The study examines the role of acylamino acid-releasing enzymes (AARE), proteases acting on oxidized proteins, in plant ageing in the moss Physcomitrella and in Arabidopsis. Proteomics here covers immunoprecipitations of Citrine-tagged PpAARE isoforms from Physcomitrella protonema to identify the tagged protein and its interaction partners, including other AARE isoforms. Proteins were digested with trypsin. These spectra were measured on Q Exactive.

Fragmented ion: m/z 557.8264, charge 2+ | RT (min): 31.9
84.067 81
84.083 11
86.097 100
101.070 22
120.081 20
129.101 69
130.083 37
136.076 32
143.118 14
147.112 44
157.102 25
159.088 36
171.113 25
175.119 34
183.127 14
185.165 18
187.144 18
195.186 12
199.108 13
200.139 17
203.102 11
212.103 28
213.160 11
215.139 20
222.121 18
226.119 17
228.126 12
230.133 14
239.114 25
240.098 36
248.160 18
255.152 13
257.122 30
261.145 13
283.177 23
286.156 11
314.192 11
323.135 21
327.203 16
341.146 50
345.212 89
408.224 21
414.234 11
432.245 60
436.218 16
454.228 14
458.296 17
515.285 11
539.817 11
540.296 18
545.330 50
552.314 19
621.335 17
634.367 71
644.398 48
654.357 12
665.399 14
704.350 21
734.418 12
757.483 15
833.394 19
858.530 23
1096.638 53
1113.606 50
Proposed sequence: QQTLVLSPTK (confidence 99%)
Precursor mass error: -1.0 ppm; Explained intensity: 50%; Cleavages seen: 8 of 9; Order taken from the database: none
Peak identities: 86.097 immonium L/I | 101.070 a1 | 129.101 y1-H2O | 147.112 y1 | 171.113 internal PT-CO | 185.165 internal LV-CO | 187.144 internal TL-CO | 199.108 internal PT | 213.160 internal LV | 215.139 internal TL | 239.114 b2-H2O | 240.098 b2-NH3 | 248.160 y2 | 257.122 b2 | 314.192 y6-NH3++ | 327.203 y3-H2O | 341.146 b3-NH3 | 345.212 y3 | 414.234 y4-H2O | 432.245 y4 | 454.228 b4-NH3 | 545.330 y5 | 552.314 b5-H2O | 644.398 y6 | 665.399 b6-H2O | 757.483 y7 | 858.530 y8